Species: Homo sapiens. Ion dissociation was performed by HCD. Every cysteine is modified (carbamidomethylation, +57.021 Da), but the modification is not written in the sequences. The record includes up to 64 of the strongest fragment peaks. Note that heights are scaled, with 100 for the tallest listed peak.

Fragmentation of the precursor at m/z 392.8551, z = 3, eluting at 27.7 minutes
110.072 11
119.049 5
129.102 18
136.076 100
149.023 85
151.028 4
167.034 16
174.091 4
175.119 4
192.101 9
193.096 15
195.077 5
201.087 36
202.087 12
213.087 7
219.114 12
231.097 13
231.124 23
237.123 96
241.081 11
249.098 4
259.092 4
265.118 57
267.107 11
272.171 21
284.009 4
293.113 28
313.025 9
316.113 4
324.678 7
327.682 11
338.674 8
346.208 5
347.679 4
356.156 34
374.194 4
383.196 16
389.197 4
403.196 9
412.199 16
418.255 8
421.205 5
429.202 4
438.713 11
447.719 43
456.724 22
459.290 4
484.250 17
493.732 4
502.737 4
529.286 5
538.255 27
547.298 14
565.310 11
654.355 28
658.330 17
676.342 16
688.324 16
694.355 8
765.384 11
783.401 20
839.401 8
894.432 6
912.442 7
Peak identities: y3 356.156, y4 484.250, y6 654.355, y6^2+ 327.682, y7 783.401, y8 912.442, y8^2+ 456.724, y9^2+ 538.255, b2 265.118, y2-18 201.087, y7-18 765.384, y7-18^2+ 383.196, y8-18 894.432, y8-18^2+ 447.719, a2 237.123, int EE-28 231.097, int EE-18 241.081, int HE-18 249.098, int EE 259.092, int HE 267.107, int YE 293.113, int EEG 316.113, imm H 110.072, imm Y 136.076
Sequence: TYEEGLKHEA (firm)
Formula: C51H77N13O19 | Mass error: -2.0 ppm | Matched intensity: 58% | Order not fixed by the main ion series: G5-L6, H8-A10